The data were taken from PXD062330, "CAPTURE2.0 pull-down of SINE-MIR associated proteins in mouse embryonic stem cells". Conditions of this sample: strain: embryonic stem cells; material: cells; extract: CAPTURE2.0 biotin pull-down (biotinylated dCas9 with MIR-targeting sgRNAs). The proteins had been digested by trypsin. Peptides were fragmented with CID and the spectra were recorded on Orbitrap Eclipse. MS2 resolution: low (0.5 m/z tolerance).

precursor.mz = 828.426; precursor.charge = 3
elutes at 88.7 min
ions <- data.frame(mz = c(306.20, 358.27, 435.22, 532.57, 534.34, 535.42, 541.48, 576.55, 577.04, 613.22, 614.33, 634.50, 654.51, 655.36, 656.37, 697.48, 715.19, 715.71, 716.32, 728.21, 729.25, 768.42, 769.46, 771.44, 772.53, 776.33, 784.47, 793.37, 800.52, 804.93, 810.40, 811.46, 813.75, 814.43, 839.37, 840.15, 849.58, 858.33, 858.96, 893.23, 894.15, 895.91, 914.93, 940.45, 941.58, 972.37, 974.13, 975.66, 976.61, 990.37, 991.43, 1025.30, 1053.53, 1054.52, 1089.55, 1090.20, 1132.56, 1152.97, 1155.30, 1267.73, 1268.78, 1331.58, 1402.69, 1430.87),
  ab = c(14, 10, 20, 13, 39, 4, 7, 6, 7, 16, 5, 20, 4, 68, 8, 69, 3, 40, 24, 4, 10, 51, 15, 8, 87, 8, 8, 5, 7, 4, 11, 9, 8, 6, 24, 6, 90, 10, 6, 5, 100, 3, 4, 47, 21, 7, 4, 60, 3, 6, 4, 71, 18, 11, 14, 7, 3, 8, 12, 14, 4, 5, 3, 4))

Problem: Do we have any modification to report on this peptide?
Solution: Yes, modified as follows: a TMT 6/10/11-plex tag on the N-terminus.

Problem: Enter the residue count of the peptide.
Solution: 20 residues long.

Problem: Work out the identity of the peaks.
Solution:
y2 +MR: 306.20
y3 +E: 435.22
y4 +V: 534.34
y5 +Y: 697.48
y6 +A: 768.42
y7 +A: 839.37
y8 +T: 940.45
y9 +I: 1053.53
y11 +DY: 1331.58
y12 +A: 1402.69
y16²⁺: 914.93
b1 +[TMT6plex]-Q: 358.27
b4 +PTV: 655.36
b10: 1267.73
b10²⁺: 634.50
b11 +Y: 1430.87
b11²⁺: 715.71
b12²⁺ +I: 772.53
b15²⁺ +TAA: 894.15
b16²⁺ +Y: 975.66
b17²⁺ +V: 1025.30
b18²⁺ +E: 1089.55
b19²⁺ +M: 1155.30
b14-H2O²⁺: 849.58
y4 iso1: 535.42
b4 iso1: 656.37
y6 iso1: 769.46
y8 iso1: 941.58
y9 iso1: 1054.52
b10 iso1: 1268.78

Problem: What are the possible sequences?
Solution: [TMT6plex]-QPTVPESLADYITAAYVEMR
Estimated confidence: very strong

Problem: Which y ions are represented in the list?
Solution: y2, y3, y4, y5, y6, y7, y8, y9, y11, y12 and y16.

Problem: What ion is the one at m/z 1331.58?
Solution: The signal at m/z 1331.58 corresponds to y11, namely the last 11 residues (DYITAAYVEMR), charge 1+.